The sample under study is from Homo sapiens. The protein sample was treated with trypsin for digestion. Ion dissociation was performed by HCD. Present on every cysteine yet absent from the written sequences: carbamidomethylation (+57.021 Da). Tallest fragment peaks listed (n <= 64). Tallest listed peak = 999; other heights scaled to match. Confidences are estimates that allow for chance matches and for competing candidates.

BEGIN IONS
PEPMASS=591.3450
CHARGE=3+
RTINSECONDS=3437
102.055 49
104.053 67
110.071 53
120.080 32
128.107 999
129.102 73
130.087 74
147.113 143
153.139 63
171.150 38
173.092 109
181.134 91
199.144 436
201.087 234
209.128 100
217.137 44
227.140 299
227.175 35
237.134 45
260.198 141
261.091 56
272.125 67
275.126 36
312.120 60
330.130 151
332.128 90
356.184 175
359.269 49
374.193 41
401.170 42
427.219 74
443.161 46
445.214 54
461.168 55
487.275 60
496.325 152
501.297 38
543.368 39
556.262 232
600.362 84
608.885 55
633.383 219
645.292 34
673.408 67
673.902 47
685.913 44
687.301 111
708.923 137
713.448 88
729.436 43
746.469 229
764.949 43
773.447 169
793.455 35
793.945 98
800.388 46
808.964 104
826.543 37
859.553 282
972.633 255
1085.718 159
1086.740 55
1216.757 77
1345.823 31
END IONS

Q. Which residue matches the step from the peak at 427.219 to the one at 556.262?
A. Gap of 129.043 observed, consistent with residue mass 129.043 for glutamate (E).

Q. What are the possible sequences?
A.
#1 [Acetyl]-LAEAEMLLLLHHVLK, 99%

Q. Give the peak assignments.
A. 102.055 immonium E, 104.053 immonium M, 110.071 immonium H, 128.107 a1, 129.102 y1-H2O, 130.087 y1-NH3, 147.113 y1, 173.092 internal AE-CO, 199.144 a2, 201.087 internal AE, 209.128 b2-H2O, 227.140 b2, 227.175 internal LL, 237.134 internal HV, 260.198 y2, 261.091 internal EM, 272.125 internal AEA, 275.126 internal HH, 312.120 internal EAE-H2O, 330.130 internal EAE, 332.128 internal AEM, 356.184 b3, 359.269 y3, 374.193 internal HHV, 401.170 internal AEAE, 427.219 b4, 445.214 internal AEML, 461.168 internal EAEM, 487.275 internal LHHV, 496.325 y4, 501.297 internal LLHH, 543.368 y9 2+, 556.262 b5, 608.885 y10 2+, 633.383 y5, 673.408 y11 2+, 687.301 b6, 708.923 y12 2+, 729.436 y6-NH3, 746.469 y6, 773.447 y13 2+, 800.388 b7, 808.964 y14 2+, 859.553 y7, 972.633 y8, 1085.718 y9, 1216.757 y10